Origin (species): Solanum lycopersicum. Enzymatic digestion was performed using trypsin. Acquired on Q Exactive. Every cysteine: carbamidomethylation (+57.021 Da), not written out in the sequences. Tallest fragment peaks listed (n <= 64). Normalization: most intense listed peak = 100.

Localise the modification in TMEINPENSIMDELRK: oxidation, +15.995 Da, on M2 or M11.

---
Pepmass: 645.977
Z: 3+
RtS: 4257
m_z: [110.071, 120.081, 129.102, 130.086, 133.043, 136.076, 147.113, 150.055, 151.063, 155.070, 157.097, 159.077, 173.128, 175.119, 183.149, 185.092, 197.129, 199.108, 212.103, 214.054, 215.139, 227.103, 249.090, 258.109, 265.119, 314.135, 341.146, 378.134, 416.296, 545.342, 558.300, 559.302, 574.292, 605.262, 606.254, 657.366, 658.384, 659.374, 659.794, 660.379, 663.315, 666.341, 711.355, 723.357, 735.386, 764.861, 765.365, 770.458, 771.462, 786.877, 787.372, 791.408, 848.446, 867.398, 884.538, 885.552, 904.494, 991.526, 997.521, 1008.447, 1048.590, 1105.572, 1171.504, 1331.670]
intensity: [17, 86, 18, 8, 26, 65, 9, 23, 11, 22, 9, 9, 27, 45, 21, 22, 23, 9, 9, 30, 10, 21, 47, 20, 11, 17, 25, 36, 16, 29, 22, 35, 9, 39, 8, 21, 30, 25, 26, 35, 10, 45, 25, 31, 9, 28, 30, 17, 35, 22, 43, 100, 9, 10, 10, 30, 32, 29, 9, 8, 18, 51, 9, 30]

TM(+15.99)EINPENSIMDELRK, modified at M2. The evidence from b2 at 249.090, y6 at 791.408 and y9 at 1105.572 fits M2 and not M11.

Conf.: high, 99%
Ion assignments:
147.113  y1
416.296  y3
545.342  y4
791.408  y6
904.494  y7
991.526  y8
1105.572  y9
1331.670  y11
666.341  y11^2
723.357  y12^2
249.090  b2
378.134  b3
605.262  b5
129.102  y1-H2O
130.086  y1-NH3
185.092  b2-CH4SO
314.135  b3-CH4SO
341.146  int(NPE)